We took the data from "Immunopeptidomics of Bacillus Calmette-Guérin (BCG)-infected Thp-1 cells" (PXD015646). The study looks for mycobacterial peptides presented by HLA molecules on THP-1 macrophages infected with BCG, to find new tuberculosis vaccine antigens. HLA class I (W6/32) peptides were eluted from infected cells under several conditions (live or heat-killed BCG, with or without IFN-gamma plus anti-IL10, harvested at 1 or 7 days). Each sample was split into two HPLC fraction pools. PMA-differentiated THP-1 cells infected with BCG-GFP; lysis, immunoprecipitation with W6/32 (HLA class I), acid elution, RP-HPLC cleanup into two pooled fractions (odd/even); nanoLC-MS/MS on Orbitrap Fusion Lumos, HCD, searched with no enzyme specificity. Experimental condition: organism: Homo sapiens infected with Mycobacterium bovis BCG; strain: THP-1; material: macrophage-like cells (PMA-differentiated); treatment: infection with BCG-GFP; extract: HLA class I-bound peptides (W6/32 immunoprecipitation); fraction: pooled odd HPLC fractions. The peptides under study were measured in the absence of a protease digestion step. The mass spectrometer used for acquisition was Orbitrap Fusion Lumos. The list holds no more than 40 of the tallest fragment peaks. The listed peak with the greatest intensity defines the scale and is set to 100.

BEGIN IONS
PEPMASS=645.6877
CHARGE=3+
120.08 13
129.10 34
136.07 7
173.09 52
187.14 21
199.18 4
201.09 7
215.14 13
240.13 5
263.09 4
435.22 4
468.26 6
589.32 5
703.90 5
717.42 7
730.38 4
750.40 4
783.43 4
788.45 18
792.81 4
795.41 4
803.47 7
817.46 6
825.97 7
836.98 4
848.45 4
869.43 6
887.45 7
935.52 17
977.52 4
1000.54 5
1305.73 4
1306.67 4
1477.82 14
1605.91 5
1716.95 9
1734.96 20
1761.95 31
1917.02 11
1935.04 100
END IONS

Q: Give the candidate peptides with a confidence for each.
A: AEEKAAVTSLFAKVKVDE
Confidence: confident, 99%

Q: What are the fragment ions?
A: [(263.09, "y2"), (589.32, "y5"), (717.42, "y6"), (788.45, "y7"), (935.52, "y8"), (468.26, "y8(2+)"), (703.90, "y13(2+)"), (1477.82, "y14"), (1605.91, "y15"), (803.47, "y15(2+)"), (1734.96, "y16"), (201.09, "b2"), (887.45, "b9"), (1000.54, "b10"), (836.98, "b16(2+)"), (1716.95, "y16-H2O"), (869.43, "b9-H2O"), (435.22, "b9-H2O(2+)"), (173.09, "a2"), (1935.04, "parent"), (120.08, "imm. F")]

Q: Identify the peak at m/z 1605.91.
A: m/z 1605.91 is y15: the last 15 residues (KAAVTSLFAKVKVDE), charge 1+.